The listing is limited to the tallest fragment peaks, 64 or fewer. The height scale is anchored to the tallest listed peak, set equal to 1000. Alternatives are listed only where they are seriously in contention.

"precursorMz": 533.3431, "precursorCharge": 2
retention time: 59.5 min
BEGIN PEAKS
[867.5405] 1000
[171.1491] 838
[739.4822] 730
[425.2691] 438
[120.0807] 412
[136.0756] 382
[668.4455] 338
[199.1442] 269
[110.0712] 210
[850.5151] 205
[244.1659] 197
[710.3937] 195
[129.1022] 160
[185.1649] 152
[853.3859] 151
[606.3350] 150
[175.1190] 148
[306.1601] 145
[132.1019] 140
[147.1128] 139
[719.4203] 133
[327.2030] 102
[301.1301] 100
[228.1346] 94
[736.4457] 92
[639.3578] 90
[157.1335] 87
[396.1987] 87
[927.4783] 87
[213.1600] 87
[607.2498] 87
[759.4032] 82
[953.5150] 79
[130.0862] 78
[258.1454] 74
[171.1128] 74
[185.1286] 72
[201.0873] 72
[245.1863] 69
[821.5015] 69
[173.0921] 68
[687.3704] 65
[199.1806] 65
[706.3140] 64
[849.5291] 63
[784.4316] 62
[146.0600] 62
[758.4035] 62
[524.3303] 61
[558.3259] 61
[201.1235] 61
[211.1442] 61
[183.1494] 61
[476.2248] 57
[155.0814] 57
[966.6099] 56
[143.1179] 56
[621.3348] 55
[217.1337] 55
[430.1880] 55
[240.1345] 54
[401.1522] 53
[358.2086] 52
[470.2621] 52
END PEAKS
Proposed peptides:
#1 VVQAGRPLLI - 0.99
Calculated mass: 1064.6706 Da | Error: +1.0 ppm | Intensity explained: 42% | Cleavages seen: 6 of 9 | Organism: Dehalobacter restrictus | Cleavage: one end was not made by the enzyme
Matched peaks: 132.1019 = y1, 171.1491 = a2, 183.1494 = int(PL-CO), 199.1442 = b2, 211.1442 = int(PL), 228.1346 = int(VQ), 245.1863 = y2, 327.2030 = b3, 668.4455 = y6, 739.4822 = y7, 821.5015 = b8, 850.5151 = y8-NH3, 867.5405 = y8, 966.6099 = y9

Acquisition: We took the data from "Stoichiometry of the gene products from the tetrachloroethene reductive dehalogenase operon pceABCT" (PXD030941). The specimen is from Dehalobacter restrictus. enzyme=trypsin. Spectra were acquired by HCD fragmentation; the instrument was Orbitrap Exploris 480.